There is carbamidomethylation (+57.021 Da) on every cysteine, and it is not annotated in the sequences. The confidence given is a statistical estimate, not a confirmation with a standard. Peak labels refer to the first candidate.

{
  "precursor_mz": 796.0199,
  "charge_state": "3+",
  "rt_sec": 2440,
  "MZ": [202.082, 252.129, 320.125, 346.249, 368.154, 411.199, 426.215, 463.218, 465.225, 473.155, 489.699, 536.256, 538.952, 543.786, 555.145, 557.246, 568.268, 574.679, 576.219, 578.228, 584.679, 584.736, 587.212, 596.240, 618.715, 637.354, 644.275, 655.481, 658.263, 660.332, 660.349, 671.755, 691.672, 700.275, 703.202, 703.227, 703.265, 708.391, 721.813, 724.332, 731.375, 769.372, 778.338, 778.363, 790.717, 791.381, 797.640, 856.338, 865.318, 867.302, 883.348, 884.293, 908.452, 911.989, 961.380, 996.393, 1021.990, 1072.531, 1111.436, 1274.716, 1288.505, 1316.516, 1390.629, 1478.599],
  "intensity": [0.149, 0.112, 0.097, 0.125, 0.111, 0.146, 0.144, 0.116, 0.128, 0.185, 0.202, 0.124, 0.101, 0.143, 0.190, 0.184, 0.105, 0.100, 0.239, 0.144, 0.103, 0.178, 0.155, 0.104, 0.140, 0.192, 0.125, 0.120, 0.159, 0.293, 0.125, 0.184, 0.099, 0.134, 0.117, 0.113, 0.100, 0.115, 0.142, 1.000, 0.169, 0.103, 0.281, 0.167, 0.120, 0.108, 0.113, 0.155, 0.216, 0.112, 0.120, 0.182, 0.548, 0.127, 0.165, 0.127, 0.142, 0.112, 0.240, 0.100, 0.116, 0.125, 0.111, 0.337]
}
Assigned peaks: y6 (724.332) | y8 +IA (908.452) | y9++ +Y (536.256) | y12 +DGF (1390.629) | b8 (996.393) | b9 +D (1111.436) | b12 +GFY (1478.599) | y6-CH4SO (660.332) | y7-CH4SO (731.375) | y7-NH3 (778.338) | b7-H2O (865.318) | internal DGF (320.125) | internal PAFM[Oxidation]D (578.228)
Proposed sequence: QYNM[Oxidation]DNTLDGFYIAPAFM[Oxidation]DK
Estimated confidence: very low
Close rivals: QYNM[Oxidation]DNTLDGFYIAPSFMDK (very low)
Measured neutral mass: 2385.038 Da

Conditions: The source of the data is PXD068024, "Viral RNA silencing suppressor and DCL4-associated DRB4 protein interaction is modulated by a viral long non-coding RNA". Sample source (organism): Nicotiana benthamiana. The sample: material: leaf; treatment: TurboID-EYFP-p14 (bait); extract: streptavidin enrichment of biotinylated proteins; dose: 200 µM biotin; time: 40 h post-infiltration plus 6 h biotin; method: timsTOF Pro 2, DDA. Enzyme: trypsin.